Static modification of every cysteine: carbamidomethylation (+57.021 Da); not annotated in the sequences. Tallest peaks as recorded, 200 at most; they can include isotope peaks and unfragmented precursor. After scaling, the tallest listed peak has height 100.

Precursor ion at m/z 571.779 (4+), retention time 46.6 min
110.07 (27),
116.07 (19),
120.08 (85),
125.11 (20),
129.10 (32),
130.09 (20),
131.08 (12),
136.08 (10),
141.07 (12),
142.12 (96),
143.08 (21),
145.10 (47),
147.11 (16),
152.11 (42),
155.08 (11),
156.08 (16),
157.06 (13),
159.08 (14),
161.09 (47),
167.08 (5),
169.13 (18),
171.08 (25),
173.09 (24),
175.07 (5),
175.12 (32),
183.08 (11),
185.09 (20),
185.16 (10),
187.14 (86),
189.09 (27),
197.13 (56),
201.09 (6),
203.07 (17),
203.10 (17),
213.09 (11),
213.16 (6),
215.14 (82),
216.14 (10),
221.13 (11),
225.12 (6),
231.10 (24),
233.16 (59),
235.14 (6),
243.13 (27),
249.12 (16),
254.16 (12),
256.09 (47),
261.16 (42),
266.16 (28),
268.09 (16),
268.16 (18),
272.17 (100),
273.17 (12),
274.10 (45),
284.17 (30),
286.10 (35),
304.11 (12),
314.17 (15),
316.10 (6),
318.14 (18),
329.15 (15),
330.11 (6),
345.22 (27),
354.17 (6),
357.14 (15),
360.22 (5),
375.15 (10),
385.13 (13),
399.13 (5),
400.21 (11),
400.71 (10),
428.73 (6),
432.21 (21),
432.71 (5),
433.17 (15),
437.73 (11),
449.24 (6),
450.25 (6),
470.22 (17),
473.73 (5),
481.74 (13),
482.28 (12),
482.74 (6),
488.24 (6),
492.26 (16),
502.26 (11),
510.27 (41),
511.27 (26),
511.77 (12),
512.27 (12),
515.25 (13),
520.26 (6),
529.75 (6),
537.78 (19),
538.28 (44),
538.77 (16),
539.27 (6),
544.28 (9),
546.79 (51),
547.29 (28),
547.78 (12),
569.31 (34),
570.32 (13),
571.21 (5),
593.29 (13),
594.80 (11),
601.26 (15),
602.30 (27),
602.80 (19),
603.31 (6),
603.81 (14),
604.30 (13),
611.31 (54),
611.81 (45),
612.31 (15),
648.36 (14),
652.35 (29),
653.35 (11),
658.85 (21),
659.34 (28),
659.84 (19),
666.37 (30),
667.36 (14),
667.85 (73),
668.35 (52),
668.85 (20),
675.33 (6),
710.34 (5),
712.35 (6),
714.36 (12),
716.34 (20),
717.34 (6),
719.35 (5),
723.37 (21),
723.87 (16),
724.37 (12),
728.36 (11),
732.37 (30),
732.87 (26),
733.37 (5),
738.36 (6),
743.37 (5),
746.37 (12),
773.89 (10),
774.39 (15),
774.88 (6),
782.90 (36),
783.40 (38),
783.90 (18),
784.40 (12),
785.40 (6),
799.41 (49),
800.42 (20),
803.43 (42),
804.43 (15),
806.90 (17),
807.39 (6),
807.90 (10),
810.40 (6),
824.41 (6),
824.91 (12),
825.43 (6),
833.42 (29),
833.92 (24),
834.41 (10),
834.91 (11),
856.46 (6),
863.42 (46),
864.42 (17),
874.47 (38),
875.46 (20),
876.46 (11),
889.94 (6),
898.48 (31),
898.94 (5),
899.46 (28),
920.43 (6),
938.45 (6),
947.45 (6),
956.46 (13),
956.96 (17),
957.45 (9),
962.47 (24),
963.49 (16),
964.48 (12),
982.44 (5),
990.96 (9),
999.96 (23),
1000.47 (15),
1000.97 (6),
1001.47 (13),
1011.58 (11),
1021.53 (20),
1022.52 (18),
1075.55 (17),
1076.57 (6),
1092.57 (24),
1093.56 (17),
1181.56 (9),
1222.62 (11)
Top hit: LTASDMTTELEAFAHRPEHK
Posterior probability: 0.99
Mods: none; Backbone bonds with an ion: 17 of 19; Protein match: Caspase-1 (CASP1, P29466); Position in protein: 206-225; Protein's organism: Homo sapiens; Neutral mass: 2283.087 Da
Peak labels: 110.07 = H immonium | 120.08 = F immonium | 129.10 = y1-H2O | 130.09 = y1-NH3 | 131.08 = AS-CO internal | 141.07 = AS-H2O internal | 145.10 = TA-CO internal | 147.11 = y1 | 155.08 = TA-H2O internal | 159.08 = AS internal | 173.09 = TA internal | 175.07 = SD-CO internal | 183.08 = EA-H2O internal | 185.09 = TT-H2O internal | 187.14 = a2 | 197.13 = b2-H2O | 201.09 = EA internal | 203.07 = SD internal | 203.10 = TT internal | 213.09 = TE-H2O internal | 215.14 = b2 | 216.14 = b2 isotope | 225.12 = EL-H2O internal | 231.10 = TE internal | 243.13 = EL internal | 254.16 = RP internal | 256.09 = ASD-H2O internal | 266.16 = y2-H2O | 268.16 = b3-H2O | 274.10 = ASD internal | 284.17 = y2 | 314.17 = LEA internal | 375.15 = TASD internal | 428.73 = y7-H2O++ | 437.73 = y7++ | 470.22 = b5-H2O | 488.24 = b5 | 492.26 = y4-H2O | 502.26 = y8-H2O++ | 510.27 = y4 | 511.27 = y4 isotope | 512.27 = FAHR internal | 520.26 = HRPE internal | 537.78 = y9-H2O++ | 538.28 = y9-NH3++ | 546.79 = y9++ | 547.29 = y9++ isotope | 601.26 = b6-H2O | 602.30 = y10-H2O++ | 602.80 = y10-H2O++ isotope | 603.31 = y10-H2O++ 2nd isotope | 611.31 = y10++ | 611.81 = y10++ isotope | 612.31 = y10++ 2nd isotope | 648.36 = y5-H2O | 658.85 = y11-H2O++ | 659.34 = y11-NH3++ | 659.84 = y11-NH3++ isotope | 666.37 = y5 | 667.85 = y11++ | 668.35 = y11++ isotope | 668.85 = y11++ 2nd isotope | 723.37 = y12-H2O++ | 723.87 = y12-H2O++ isotope | 724.37 = y12-H2O++ 2nd isotope | 732.37 = y12++ | 732.87 = y12++ isotope | 733.37 = y12++ 2nd isotope | 773.89 = y13-H2O++ | 774.39 = y13-NH3++ | 774.88 = y13-NH3++ isotope | 782.90 = y13++ | 783.40 = y13++ isotope | 783.90 = y13++ 2nd isotope | 784.40 = y13++ 3rd isotope | 803.43 = y6 | 824.41 = y14-H2O++ | 824.91 = y14-NH3++ | 833.42 = y14++ | 833.92 = y14++ isotope | 834.41 = y14++ 2nd isotope | 834.91 = y14++ 3rd isotope | 856.46 = y7-H2O | 874.47 = y7 | 875.46 = y7 isotope | 889.94 = y15-H2O++ | 898.94 = y15++ | 947.45 = y16-H2O++ | 956.46 = y16++ | 956.96 = y16++ isotope | 990.96 = y17-H2O++ | 999.96 = y17++ | 1000.47 = y17++ isotope | 1000.97 = y17++ 2nd isotope | 1001.47 = y17++ 3rd isotope | 1021.53 = y8 | 1075.55 = y9-NH3 | 1092.57 = y9 | 1093.56 = y9 isotope
Likely interfering peptide: TSDSTFLVFM[+15.9949]SHGIR (3+, m/z 571.95): 175.12 = y1 | 189.09 = b2 | 304.11 = b3 | 345.22 = y3 | 482.28 = y4 | 569.31 = y5 | 716.34 = y6 | 863.42 = y7

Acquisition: The biological material was derived from Homo sapiens. Fragmentation by HCD.